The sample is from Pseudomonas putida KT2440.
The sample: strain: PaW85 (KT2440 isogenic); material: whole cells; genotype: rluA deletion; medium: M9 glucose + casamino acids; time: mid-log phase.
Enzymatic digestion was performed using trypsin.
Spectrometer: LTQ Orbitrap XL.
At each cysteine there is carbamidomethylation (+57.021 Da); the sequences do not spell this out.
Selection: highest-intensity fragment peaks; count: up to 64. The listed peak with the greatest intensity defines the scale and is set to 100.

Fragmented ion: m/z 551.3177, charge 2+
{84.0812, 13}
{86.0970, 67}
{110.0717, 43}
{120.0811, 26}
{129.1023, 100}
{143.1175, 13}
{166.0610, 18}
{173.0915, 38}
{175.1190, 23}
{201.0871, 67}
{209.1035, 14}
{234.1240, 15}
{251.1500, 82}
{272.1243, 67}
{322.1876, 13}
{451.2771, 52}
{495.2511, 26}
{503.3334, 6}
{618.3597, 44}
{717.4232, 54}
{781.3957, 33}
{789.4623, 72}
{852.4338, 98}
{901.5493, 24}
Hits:
1) AEALVDKLSR, confident, 99%
Modified residues: none
Elemental formula: C47H84N14O16
Calculated mass: 1100.6190 Da
Precursor mass error: +1.7 ppm
Cleavages seen: 6 of 9
Organism: Pseudomonas putida
Precursor neutral mass: 1100.621 Da
Stretches of unproven order: A1-E2, K7-S9
Labelled peaks: 272.12 [b3], 86.10 [immonium L/I], 201.09 [b2], 717.42 [y6], 451.28 [y8++], 618.36 [y5], 173.09 [a2], 901.55 [y8], 175.12 [y1], 84.08 [immonium K-NH3], 503.33 [y4]